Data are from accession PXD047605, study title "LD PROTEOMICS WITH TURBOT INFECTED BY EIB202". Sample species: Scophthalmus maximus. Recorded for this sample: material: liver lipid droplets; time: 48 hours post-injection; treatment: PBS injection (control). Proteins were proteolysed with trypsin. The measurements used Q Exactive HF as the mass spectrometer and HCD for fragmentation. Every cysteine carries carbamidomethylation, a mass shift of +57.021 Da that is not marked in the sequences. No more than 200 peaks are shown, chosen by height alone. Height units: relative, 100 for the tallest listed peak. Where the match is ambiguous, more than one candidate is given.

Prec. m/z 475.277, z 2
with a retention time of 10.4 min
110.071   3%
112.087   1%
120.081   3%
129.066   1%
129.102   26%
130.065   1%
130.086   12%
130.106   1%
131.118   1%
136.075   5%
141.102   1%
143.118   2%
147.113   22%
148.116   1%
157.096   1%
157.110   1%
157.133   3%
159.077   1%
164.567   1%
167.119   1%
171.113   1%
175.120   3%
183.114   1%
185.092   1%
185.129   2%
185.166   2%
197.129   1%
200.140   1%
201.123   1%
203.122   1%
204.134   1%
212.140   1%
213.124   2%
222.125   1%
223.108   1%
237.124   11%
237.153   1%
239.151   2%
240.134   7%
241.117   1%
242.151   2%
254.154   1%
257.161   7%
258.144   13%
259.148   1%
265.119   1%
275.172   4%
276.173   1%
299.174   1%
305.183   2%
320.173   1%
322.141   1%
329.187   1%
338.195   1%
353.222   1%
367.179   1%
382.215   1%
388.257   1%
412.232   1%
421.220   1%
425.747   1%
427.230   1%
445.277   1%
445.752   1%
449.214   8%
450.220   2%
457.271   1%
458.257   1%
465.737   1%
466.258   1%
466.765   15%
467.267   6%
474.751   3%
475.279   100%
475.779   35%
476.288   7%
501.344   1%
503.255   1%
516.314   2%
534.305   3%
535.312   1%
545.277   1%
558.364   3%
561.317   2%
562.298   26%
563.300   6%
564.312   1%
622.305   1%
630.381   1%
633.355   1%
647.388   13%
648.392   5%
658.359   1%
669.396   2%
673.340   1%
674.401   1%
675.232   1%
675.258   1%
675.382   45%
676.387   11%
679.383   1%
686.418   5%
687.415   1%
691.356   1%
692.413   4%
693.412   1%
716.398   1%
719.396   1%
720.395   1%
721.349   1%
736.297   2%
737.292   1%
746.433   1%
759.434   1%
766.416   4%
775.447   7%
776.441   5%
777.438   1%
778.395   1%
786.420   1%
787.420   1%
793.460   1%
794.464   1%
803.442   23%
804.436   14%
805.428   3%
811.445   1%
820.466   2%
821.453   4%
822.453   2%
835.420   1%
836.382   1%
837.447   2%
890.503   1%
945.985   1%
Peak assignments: y1 147.11, y2 275.17, y3 388.26, y4 501.34, y5 630.38, b2 320.17, b3 449.21, b4 562.30, b5 675.38, b5^2 338.20, b6 803.44, y1-H2O 129.10, y1-NH3 130.09, y2-H2O 257.16, y2-NH3 258.14, b4-NH3 545.28, b5-NH3 658.36, b5-H2O^2 329.19, b6-NH3 786.42, a3 421.22, a4 534.31, a5 647.39, a6 775.45, prec-NH3^2 466.77, prec^2 475.28, internal-LQ 242.15, imm R-NH3 112.09, imm Y 136.08, y1-H2O iso1 130.11, y1 iso1 148.12, y2-NH3 iso1 259.15, y2 iso1 276.17, b3 iso1 450.22, prec-NH3^2 iso1 467.27, prec^2 iso1 475.78, a4 iso1 535.31, b4 iso1 563.30, a5 iso1 648.39, b5 iso1 676.39, b6-NH3 iso1 787.42
Rank 1: RYELLQK
Probability correct: 98%
Competing matches: none
Modified residues: none; Monoisotopic mass: 948.5393 Da; Matched intensity: 73%; Cleavages seen: 5 of 6; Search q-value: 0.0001